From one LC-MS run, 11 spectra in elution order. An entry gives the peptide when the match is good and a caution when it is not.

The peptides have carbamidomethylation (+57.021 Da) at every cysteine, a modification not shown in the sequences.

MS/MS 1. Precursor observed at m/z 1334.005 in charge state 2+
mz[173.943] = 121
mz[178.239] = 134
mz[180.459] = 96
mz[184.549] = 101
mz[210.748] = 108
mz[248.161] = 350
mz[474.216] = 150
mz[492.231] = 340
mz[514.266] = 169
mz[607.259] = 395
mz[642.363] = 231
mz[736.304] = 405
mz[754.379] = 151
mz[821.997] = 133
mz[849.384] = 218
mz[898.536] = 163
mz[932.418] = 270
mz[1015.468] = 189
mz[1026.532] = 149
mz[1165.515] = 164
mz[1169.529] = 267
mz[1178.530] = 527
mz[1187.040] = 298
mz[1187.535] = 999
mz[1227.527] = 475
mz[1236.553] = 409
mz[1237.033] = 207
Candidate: KNDGVKES[Phospho]S[Phospho]ES[Phospho]TNTTIEDEDTK
Certainty: very low
Not ruled out: KNDGVKES[Phospho]S[Phospho]EST[Phospho]NTTIEDEDTK - very low; KNDGVKES[Phospho]SES[Phospho]T[Phospho]NTTIEDEDTK - very low; KNDGVKESS[Phospho]ES[Phospho]T[Phospho]NTTIEDEDTK - very low
Identified fragments (first sequence): 248.161 y(2); 492.231 y(4); 607.259 y(5); 736.304 y(6); 849.384 y(7); 1165.515 y(10); 514.266 b(5); 642.363 b(6); 474.216 y(4)-H2O; 932.418 y(8)-H2O; 754.379 b(7)-NH3

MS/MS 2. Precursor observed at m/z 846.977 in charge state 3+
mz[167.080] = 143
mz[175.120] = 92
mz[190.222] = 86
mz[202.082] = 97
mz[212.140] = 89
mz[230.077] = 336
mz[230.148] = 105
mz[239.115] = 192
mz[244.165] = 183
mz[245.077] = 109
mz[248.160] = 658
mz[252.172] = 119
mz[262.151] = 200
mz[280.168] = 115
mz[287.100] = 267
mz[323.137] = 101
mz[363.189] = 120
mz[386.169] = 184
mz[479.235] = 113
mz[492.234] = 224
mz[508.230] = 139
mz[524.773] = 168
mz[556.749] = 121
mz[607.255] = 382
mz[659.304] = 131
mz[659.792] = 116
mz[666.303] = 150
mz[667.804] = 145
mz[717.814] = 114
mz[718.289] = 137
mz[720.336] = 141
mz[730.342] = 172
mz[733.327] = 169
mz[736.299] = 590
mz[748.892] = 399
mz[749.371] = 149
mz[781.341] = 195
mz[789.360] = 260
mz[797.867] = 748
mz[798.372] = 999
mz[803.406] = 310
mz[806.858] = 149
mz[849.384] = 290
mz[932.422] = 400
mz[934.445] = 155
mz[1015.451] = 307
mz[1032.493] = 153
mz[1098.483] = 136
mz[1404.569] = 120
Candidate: NDGVKESS[Phospho]EST[Phospho]NTT[Phospho]IEDEDTK
Certainty: very low
Not ruled out: NDGVKESS[Phospho]ES[Phospho]TNTT[Phospho]IEDEDTK - very low; NDGVKESSES[Phospho]T[Phospho]NTT[Phospho]IEDEDTK - very low; NDGVKESS[Phospho]EST[Phospho]NT[Phospho]TIEDEDTK - very low
Identified fragments (first sequence): 248.160 y(2); 363.189 y(3); 492.234 y(4); 607.255 y(5); 736.299 y(6); 849.384 y(7); 230.077 b(2); 287.100 b(3); 386.169 b(4); 730.342 b(7); 230.148 y(2)-H2O; 718.289 y(6)-H2O; 932.422 y(8)-H3PO4; 1015.451 b(10)-H3PO4; 202.082 a(2)

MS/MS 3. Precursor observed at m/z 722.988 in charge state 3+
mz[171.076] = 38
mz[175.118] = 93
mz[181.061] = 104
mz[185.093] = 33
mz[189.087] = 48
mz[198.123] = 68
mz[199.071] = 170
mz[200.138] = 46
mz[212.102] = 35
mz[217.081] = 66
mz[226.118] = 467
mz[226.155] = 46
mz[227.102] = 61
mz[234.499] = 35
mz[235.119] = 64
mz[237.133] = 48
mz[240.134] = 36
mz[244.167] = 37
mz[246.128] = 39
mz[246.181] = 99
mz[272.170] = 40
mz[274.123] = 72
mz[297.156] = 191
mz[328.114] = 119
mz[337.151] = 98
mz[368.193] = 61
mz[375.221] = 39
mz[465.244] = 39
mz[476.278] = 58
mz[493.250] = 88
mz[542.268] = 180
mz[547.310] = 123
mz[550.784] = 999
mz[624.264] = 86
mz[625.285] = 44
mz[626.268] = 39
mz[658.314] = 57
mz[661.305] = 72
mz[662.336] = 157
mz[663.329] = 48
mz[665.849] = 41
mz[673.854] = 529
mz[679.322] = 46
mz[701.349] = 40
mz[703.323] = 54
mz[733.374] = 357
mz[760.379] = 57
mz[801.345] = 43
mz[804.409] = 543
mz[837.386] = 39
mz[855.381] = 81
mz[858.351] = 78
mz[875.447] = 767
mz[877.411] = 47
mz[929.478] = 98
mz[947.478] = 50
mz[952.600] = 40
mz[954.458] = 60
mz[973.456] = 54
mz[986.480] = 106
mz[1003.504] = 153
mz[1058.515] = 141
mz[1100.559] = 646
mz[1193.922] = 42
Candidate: EEGT[Phospho]PKESEPQAAADATEVK
Certainty: moderate
Not ruled out: EEGTPKES[Phospho]EPQAAADATEVK - very low
Species: Mus musculus
Identified fragments (first sequence): 246.181 y(2); 375.221 y(3); 547.310 y(5); 662.336 y(6); 733.374 y(7); 804.409 y(8); 875.447 y(9); 1003.504 y(10); 1100.559 y(11); 550.784 y(11)++; 986.480 y(10)-NH3; 493.250 y(10)-H2O++; 542.268 y(11)-NH3++; 189.087 internal ES-CO; 198.123 internal PQ-CO; 199.071 internal ES-H2O; 217.081 internal ES; 226.118 internal PQ; 226.155 internal PK; 227.102 internal EP; 297.156 internal PQA; 368.193 internal PQAA

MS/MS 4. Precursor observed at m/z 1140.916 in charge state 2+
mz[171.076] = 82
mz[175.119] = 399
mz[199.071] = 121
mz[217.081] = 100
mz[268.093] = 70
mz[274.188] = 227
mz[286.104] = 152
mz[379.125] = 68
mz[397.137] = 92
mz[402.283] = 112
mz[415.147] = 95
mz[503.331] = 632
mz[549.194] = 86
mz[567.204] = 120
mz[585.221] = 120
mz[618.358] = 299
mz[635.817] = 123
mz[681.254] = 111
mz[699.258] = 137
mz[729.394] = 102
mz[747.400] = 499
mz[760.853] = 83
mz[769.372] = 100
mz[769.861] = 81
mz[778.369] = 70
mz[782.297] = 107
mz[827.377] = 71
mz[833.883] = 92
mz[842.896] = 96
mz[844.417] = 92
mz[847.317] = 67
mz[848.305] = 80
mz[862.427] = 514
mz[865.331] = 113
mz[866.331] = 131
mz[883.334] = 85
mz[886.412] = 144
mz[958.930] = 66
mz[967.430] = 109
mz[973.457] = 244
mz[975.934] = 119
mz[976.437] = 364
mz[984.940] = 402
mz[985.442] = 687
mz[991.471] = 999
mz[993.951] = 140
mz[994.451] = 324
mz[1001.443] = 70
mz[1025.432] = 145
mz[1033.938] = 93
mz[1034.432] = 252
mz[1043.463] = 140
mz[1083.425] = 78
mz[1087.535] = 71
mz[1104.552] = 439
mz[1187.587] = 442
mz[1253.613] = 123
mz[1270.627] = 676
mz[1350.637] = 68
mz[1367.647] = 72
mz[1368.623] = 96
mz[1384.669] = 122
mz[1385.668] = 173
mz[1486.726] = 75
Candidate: ESS[Phospho]ES[Phospho]TNTT[Phospho]IEDEDTKVR
Certainty: very low
Not ruled out: ESSES[Phospho]T[Phospho]NTT[Phospho]IEDEDTKVR - very low; ESS[Phospho]EST[Phospho]NTT[Phospho]IEDEDTKVR - very low; ESSES[Phospho]TNT[Phospho]T[Phospho]IEDEDTKVR - very low
Identified fragments (first sequence): 175.119 y(1); 274.188 y(2); 402.283 y(3); 503.331 y(4); 618.358 y(5); 747.400 y(6); 862.427 y(7); 991.471 y(8); 1104.552 y(9); 217.081 b(2); 729.394 y(6)-H2O; 844.417 y(7)-H2O; 973.457 y(8)-H2O; 1087.535 y(9)-NH3; 1187.587 y(10)-H3PO4; 199.071 b(2)-H2O; 286.104 b(3)-H3PO4; 415.147 b(4)-H3PO4

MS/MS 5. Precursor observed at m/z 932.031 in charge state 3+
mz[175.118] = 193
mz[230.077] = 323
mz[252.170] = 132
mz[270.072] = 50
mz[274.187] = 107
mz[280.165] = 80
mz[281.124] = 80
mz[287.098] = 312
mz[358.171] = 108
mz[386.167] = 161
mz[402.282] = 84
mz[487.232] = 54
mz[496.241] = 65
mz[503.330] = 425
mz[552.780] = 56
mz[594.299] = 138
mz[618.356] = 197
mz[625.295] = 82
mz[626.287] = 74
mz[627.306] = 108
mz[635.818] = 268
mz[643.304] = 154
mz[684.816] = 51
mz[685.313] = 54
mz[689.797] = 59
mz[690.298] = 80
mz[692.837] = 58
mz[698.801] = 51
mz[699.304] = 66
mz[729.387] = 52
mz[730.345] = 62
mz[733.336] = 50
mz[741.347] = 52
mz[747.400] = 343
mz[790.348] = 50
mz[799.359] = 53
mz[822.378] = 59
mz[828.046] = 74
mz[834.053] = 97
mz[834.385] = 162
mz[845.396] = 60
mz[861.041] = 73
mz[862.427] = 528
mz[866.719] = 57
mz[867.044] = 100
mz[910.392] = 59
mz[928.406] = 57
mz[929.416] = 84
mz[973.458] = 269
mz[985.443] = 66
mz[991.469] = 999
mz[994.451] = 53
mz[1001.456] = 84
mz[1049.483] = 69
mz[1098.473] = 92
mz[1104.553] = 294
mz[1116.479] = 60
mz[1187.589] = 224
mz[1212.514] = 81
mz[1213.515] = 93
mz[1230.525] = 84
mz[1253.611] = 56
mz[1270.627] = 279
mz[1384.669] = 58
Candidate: NDGVKESS[Phospho]ESTNT[Phospho]T[Phospho]IEDEDTKVR
Certainty: low
Not ruled out: NDGVKESSES[Phospho]TNT[Phospho]T[Phospho]IEDEDTKVR - very low; NDGVKESSEST[Phospho]NT[Phospho]T[Phospho]IEDEDTKVR - very low; NDGVKESS[Phospho]ES[Phospho]TNTT[Phospho]IEDEDTKVR - very low
Identified fragments (first sequence): 175.118 y(1); 274.187 y(2); 402.282 y(3); 503.330 y(4); 252.170 y(4)++; 618.356 y(5); 747.400 y(6); 862.427 y(7); 991.469 y(8); 496.241 y(8)++; 1104.553 y(9); 552.780 y(9)++; 230.077 b(2); 287.098 b(3); 386.167 b(4); 643.304 b(6); 729.387 y(6)-H2O; 845.396 y(7)-NH3; 973.458 y(8)-H2O; 487.232 y(8)-H2O++; 1187.589 y(10)-H3PO4; 594.299 y(10)-H3PO4++; 270.072 b(3)-NH3; 625.295 b(6)-H2O; 799.359 b(8)-H3PO4; 928.406 b(9)-H3PO4; 1116.479 b(11)-H3PO4; 1230.525 b(12)-H3PO4; 358.171 a(4)

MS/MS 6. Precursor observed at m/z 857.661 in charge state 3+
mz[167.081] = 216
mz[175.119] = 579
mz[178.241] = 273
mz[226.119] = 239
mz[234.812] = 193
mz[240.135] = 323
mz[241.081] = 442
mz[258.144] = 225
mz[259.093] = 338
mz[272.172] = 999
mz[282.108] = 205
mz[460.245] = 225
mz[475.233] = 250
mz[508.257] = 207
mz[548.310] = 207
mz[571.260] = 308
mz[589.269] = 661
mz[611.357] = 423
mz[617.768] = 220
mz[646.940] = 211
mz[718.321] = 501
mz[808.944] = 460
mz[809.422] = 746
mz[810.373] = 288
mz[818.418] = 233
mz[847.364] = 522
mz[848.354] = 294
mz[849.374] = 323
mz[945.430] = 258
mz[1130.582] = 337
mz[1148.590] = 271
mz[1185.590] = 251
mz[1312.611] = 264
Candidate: KAGPLGGS[Phospho]S[Phospho]YEEEEEEEGGGGGER via the M+1 peak
Certainty: very low
Not ruled out: KAGPLGGSS[Phospho]Y[Phospho]EEEEEEEGGGGGER via the M+1 peak - very low; KAGPLGGS[Phospho]SY[Phospho]EEEEEEEGGGGGER via the M+1 peak - very low
Identified fragments (first sequence): 175.119 y(1); 475.233 y(5); 589.269 y(7); 718.321 y(8); 847.364 y(9); 571.260 y(7)-H2O; 240.135 b(3)-NH3; 226.119 internal AGP

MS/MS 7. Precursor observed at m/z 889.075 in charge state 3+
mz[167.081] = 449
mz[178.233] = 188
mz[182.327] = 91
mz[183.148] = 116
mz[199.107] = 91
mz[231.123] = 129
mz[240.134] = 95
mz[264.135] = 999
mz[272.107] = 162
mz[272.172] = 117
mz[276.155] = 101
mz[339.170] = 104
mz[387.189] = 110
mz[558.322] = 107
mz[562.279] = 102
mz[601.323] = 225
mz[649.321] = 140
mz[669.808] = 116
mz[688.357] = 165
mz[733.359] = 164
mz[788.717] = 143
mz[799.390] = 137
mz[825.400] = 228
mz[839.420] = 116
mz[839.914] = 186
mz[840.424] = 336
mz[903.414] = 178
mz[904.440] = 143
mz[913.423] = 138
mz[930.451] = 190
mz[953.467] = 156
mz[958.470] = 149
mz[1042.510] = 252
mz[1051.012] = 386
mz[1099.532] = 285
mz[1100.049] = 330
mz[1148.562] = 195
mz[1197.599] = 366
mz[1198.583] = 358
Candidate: MAS[Phospho]PPPSGPPSAAHTPFHQSPVEEK via the M+2 peak
Certainty: moderate
Not ruled out: MASPPPS[Phospho]GPPSAAHTPFHQSPVEEK via the M+2 peak - very low
Species: Mus musculus
Identified fragments (first sequence): 276.155 y(2); 601.323 y(5); 688.357 y(6); 953.467 y(8); 1197.599 y(10); 958.470 y(18)++; 387.189 y(3)-H2O; 799.390 y(7)-NH3; 272.107 b(3)-H3PO4; 733.359 b(16)-H3PO4++; 339.170 internal PPSG

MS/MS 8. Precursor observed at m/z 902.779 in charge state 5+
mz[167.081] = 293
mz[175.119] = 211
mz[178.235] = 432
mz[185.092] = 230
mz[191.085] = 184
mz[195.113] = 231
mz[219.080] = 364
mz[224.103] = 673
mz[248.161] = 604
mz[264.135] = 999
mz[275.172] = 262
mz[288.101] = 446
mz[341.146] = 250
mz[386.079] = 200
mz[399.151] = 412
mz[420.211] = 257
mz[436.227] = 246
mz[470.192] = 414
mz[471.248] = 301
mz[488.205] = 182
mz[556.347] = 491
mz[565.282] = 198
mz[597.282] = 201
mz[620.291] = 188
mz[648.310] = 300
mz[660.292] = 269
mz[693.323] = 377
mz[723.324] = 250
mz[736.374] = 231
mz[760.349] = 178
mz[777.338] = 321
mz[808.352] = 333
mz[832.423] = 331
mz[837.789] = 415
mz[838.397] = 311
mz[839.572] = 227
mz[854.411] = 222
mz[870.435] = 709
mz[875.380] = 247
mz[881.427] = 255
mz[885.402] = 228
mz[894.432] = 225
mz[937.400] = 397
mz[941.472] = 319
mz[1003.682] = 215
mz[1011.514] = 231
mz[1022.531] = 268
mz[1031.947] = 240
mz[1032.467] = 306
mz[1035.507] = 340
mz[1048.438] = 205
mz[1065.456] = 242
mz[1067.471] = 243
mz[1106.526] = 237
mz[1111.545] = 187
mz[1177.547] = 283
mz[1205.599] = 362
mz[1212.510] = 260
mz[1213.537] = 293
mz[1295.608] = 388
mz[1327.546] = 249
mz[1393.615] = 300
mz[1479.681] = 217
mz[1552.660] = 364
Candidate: M[Oxidation]AS[Phospho]PPPSGPPSAAHTPFHQS[Phospho]PVEEKSEPQDFQEDSWGDTK via the M+1 peak
Certainty: low
Not ruled out: M[Oxidation]AS[Phospho]PPPSGPPSAAHT[Phospho]PFHQSPVEEKSEPQDFQEDSWGDTK via the M+1 peak - very low; M[Oxidation]AS[Phospho]PPPSGPPS[Phospho]AAHTPFHQSPVEEKSEPQDFQEDSWGDTK via the M+1 peak - very low; M[Oxidation]AS[Phospho]PPPSGPPSAAHTPFHQSPVEEKS[Phospho]EPQDFQEDSWGDTK via the M+1 peak - very low
Species: Mus musculus
Identified fragments (first sequence): 248.161 y(2); 420.211 y(4); 693.323 y(6); 808.352 y(7); 937.400 y(8); 1065.456 y(9); 1212.510 y(10); 1327.546 y(11); 1552.660 y(13); 219.080 b(2); 386.079 b(3); 1048.438 y(9)-NH3; 288.101 b(3)-H3PO4; 723.324 b(8)-H3PO4; 191.085 a(2); 341.146 internal PQD; 470.192 internal EPQD

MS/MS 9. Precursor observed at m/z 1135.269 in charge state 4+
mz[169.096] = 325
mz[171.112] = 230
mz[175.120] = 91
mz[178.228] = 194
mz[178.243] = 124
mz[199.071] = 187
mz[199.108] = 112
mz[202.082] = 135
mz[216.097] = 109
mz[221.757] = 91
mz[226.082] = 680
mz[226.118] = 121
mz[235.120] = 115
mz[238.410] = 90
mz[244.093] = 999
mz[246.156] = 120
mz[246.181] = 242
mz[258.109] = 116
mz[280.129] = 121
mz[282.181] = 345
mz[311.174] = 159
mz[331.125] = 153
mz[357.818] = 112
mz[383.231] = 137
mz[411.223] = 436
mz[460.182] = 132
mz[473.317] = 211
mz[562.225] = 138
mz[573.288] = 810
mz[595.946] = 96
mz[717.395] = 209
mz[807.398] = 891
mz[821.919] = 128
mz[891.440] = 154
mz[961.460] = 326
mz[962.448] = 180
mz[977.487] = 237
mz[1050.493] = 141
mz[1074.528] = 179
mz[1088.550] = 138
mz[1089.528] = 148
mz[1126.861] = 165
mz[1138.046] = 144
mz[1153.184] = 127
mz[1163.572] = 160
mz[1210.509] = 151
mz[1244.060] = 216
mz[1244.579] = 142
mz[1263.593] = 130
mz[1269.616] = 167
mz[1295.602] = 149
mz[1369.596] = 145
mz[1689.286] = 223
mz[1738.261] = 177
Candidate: unknown

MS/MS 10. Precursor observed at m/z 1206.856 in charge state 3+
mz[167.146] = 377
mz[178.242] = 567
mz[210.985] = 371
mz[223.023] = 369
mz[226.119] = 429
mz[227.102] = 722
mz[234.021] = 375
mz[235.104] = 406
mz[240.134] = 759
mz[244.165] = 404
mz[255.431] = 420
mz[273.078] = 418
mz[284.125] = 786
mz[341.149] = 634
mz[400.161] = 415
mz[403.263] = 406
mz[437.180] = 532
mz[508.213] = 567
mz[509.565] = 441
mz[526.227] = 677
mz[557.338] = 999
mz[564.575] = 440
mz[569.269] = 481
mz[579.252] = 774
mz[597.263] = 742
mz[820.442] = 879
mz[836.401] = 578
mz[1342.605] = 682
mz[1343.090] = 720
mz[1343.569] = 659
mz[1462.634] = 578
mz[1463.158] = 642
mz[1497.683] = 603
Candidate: GGPEGGAAPAAPCAAGSGPADTEMEEVFDHGS[Phospho]PGKQK via the M+1 peak
Certainty: low
Identified fragments: 403.263 y(3); 557.338 y(5); 1462.634 y(28)++; 341.149 b(4); 526.227 b(7); 597.263 b(8); 836.401 b(11); 820.442 y(8)-H3PO4; 1342.605 y(26)-H3PO4++; 1497.683 y(30)-H3PO4++; 437.180 b(6)-H2O; 508.213 b(7)-H2O; 579.252 b(8)-H2O; 569.269 a(8); 226.119 internal GPA; 227.102 internal PE; 240.134 internal AAP; 284.125 internal GPE; 400.161 internal FDH

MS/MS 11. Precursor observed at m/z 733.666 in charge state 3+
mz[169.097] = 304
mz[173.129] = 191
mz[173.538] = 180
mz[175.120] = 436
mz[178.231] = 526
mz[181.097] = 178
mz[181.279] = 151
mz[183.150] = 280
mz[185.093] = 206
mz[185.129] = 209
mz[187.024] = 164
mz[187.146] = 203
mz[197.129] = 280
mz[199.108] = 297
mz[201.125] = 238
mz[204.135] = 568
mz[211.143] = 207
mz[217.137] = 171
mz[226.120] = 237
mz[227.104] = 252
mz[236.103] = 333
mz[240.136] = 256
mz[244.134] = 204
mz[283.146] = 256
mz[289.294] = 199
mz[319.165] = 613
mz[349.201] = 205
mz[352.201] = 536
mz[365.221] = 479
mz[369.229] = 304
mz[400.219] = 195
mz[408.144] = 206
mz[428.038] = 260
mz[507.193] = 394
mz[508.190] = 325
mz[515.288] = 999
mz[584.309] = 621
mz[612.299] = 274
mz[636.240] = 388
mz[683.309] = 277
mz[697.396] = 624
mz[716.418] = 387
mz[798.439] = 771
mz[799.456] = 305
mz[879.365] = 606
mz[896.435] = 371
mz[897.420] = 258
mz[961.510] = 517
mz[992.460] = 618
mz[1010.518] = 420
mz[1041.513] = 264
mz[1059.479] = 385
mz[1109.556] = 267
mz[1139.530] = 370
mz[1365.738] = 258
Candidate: DKPMYDEIFYTLS[Phospho]PVDGK via the M+1 peak
Certainty: high
Species: Mus musculus
Identified fragments: 204.135 y(2); 319.165 y(3); 515.288 y(5); 896.435 y(8); 1059.479 y(9); 244.134 b(2); 879.365 b(7); 992.460 b(8); 1139.530 b(9); 400.219 y(4)-H2O; 584.309 y(6)-H3PO4; 697.396 y(7)-H3PO4; 349.201 y(7)-H3PO4++; 798.439 y(8)-H3PO4; 961.510 y(9)-H3PO4; 226.120 b(2)-H2O; 227.104 b(2)-NH3; 408.144 internal YDE; 507.193 internal PMYD; 636.240 internal PMYDE

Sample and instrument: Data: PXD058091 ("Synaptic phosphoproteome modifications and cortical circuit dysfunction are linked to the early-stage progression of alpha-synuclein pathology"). The sample under study is from Mus musculus. Sample details: strain: C57; material: sensorimotor cortex homogenate; treatment: monomeric alpha-synuclein (control); time: 3 months post-injection; extract: phosphopeptide enrichment (PolyMAC). Proteins were digested with trypsin. Recorded with HCD fragmentation (instrument: Orbitrap Fusion Lumos).